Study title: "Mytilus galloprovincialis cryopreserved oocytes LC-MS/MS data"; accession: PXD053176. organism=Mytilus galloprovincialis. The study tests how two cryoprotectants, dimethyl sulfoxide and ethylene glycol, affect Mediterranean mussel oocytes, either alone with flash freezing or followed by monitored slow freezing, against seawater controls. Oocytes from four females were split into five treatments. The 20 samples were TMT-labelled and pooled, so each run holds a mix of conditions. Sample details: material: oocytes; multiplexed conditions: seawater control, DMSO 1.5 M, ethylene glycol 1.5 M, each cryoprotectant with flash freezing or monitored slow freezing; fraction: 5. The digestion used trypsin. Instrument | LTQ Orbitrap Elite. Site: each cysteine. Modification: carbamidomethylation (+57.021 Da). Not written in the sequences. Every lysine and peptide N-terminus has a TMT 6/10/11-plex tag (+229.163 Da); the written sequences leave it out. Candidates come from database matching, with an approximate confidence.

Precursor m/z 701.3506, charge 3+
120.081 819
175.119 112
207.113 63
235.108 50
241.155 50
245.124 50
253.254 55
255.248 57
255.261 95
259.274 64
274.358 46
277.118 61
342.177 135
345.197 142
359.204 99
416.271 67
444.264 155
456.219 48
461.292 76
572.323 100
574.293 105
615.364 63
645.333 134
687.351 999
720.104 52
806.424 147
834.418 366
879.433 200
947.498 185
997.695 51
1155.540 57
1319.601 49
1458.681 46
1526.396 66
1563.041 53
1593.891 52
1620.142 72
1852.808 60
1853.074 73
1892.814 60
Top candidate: DVQDFLFESFATNPSR (99%)
Mods: only the fixed ones
Monoisotopic mass: 2101.0319 Da
Precursor error: -0.9 ppm
Matched intensity: 78%
Organism: Mytilus galloprovincialis
Neutral mass: 2101.030 Da
Peak identities: 120.081 (immonium F), 175.119 (y1), 207.113 (internal SF-CO), 235.108 (internal SF), 245.124 (y2-NH3), 277.118 (internal FE), 342.177 (y3-NH3), 345.197 (b1), 359.204 (y3), 416.271 (a2), 444.264 (b2), 456.219 (y4-NH3), 572.323 (b3), 574.293 (y5), 645.333 (y6), 687.351 (b4), 806.424 (a5), 834.418 (b5), 879.433 (y8), 947.498 (b6), 1155.540 (y10)